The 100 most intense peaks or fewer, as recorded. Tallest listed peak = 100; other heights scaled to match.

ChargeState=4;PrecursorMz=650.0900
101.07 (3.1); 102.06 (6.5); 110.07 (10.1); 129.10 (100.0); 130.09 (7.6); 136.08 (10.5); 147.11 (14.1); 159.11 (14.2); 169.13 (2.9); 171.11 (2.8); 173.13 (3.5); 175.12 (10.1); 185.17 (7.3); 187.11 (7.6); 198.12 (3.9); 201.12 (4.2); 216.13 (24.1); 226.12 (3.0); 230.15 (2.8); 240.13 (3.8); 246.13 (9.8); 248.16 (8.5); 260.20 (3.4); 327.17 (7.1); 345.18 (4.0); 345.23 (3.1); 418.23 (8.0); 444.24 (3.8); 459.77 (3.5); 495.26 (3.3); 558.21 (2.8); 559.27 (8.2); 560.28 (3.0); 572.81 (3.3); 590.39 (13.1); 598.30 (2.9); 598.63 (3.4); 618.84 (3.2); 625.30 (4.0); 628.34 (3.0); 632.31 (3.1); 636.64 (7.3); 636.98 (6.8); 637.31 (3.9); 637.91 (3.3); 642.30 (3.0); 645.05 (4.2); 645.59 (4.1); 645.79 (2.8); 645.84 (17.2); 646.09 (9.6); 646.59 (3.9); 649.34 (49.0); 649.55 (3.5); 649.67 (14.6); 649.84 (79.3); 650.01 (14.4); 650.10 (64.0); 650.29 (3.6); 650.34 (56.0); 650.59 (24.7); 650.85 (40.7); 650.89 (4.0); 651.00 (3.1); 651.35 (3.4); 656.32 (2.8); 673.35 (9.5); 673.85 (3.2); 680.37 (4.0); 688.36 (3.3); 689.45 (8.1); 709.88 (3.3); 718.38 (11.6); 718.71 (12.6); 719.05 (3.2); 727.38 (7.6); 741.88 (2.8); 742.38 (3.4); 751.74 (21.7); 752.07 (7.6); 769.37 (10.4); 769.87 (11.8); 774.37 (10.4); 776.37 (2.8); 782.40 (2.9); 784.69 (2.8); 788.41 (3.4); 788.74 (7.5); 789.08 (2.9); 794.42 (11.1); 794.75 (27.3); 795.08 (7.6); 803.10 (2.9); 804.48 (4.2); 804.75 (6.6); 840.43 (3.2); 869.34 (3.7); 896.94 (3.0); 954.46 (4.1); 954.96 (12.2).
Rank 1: SKEVDVSKQ[+0.9840]LHSGGPENDVTKITK (uncertain); alternatively SKEVDVSKQLHSGGPENDVTKITK isolated at M+1 (uncertain)
Deamidation and a 13C precursor both add about 1 Da.
Source protein: Small kinetochore-associated protein (KNSTRN, Q9Y448); Location: 117-140; Measured neutral mass: 2596.331 Da
Ion assignments for the first candidate: 129.10 y1-H2O; 794.75 y22^3; 216.13 b2; 751.74 y21^3; 645.84 p-NH3^4; 147.11 y1; 590.39 y5; 954.96 b18^2; 718.38 b14-H2O^2; 110.07 Imm-H; 646.09 p-NH3^4 iso1; 673.35 y13^2; 248.16 y2; 559.27 b5; 689.45 y6; 418.23 b11^3; 727.38 b14^2; 795.08 y22^3 iso1; 130.09 y1-NH3; 752.07 y21^3 iso1; 327.17 b3-H2O; 102.06 Imm-E; 804.48 y7; 645.59 p-H2O^4; 345.18 b3; 680.37 y19^3; 198.12 b2-H2O; 444.24 b4; 459.77 y8^2; 742.38 y14^2 iso1; 572.81 y10^2; 673.85 y13^2 iso1; 840.43 b16^2; 345.23 y6^2; 560.28 b5 iso1; 628.34 y23^4; 230.15 y2-H2O; 741.88 y14^2

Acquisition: The sample was prepared from Homo sapiens. Recorded for this sample: strain: K562; material: cytoplasmic fraction; extract: total protein; method: nanoLC-MS/MS Q Exactive Plus, data-dependent. The enzyme used for digestion was trypsin. Fragmentation was done with HCD.